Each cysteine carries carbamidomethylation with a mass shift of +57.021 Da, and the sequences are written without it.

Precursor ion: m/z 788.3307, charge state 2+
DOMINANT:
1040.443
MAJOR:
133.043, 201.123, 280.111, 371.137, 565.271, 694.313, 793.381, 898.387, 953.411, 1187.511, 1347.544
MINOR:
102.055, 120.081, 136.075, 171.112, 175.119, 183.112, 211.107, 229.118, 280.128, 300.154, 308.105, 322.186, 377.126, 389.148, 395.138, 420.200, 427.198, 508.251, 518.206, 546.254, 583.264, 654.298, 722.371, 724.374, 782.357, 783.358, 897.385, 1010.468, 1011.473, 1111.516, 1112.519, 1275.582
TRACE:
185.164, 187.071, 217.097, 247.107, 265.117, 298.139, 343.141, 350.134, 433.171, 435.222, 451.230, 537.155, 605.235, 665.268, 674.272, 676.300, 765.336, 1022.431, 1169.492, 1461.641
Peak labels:
m/z 175.119: y1
m/z 322.186: y2
m/z 451.230: y3
m/z 508.251: y4
m/z 565.271: y5
m/z 694.313: y6
m/z 793.381: y7
m/z 953.411: y8
m/z 1040.443: y9
m/z 1187.511: y10
m/z 1347.544: y11
m/z 674.272: y11(2+)
m/z 229.118: b2
m/z 389.148: b3
m/z 676.300: y6-H2O
m/z 1022.431: y9-H2O
m/z 1169.492: y10-H2O
m/z 665.268: y11-H2O(2+)
m/z 211.107: b2-H2O
m/z 371.137: b3-H2O
m/z 518.206: b4-H2O
m/z 605.235: b5-H2O
m/z 102.055: a1
m/z 201.123: a2
m/z 187.071: internal EG
m/z 280.111: internal CF-CO
m/z 308.105: internal CF
m/z 377.126: internal CFS-H2O
m/z 395.138: internal CFS
m/z 120.081: F immonium
m/z 133.043: C(cam) immonium
Likeliest peptide: EVCFSCVEGGEFR
P(correct): 0.99
Theoretical neutral mass: 1574.6494 Da | Matched intensity: 70% | Bonds covered: 11 of 12
Likely also present: LGEYTIDQAYGGMR, charge 2, m/z 787.37; its peaks: b2 171.112, b3 300.154, y4 420.200, y5 583.264, y6 654.298, y7 782.357, y8 897.385, y9 1010.468, y10 1111.516

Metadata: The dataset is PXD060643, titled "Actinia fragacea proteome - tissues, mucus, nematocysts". Organism of origin: Actinia fragacea. Recorded for this sample: material: nematocysts; extract: SDT buffer protein extract, trypsin digest. Digestion was done with trypsin. Note that the instrument was Q Exactive HF.